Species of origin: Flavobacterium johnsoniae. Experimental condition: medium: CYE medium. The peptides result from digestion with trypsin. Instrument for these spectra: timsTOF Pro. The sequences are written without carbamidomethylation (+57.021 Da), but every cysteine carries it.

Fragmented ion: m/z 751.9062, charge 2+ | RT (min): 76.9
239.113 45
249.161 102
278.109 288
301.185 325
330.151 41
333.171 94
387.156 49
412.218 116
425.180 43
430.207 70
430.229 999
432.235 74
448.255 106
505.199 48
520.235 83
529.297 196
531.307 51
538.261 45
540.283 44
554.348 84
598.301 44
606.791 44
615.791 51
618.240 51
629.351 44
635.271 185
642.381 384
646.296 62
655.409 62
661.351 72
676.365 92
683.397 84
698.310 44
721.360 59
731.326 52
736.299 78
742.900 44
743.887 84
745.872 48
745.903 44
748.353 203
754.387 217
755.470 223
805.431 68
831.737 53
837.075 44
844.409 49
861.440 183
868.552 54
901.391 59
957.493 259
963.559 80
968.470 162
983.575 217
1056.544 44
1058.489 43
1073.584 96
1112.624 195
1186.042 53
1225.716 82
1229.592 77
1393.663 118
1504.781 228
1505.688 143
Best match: YNLEDIILVPEGK
Est. probability: 99%
Modifications: none
Calculated monoisotopic mass: 1501.8028 Da
Explained intensity: 55%
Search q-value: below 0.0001
Protein: L-threonine dehydratase (ilvA, A5FIN1)
Observed mass: 1501.798 Da
Peak labels:
| m/z | ion |
|---|---|
| 333.171 | y3 +EGK |
| 430.229 | y4 +P |
| 529.297 | y5 +V |
| 642.381 | y6 +L |
| 755.470 | y7 +I |
| 868.552 | y8 +I |
| 983.575 | y9 +D |
| 1112.624 | y10 +E |
| 1225.716 | y11 +L |
| 278.109 | b2 +YN |
| 520.235 | b4 +LE |
| 635.271 | b5 +D |
| 748.353 | b6 +I |
| 861.440 | b7 +I |
| 1073.584 | b9 +LV |
| 412.218 | y4-H2O |
| 618.240 | b5-NH3 |
| 731.326 | b6-NH3 |
| 844.409 | b7-NH3 |
| 957.493 | b8-NH3 |
| 1056.544 | b9-NH3 |
| 742.900 | parent-H2O^2 |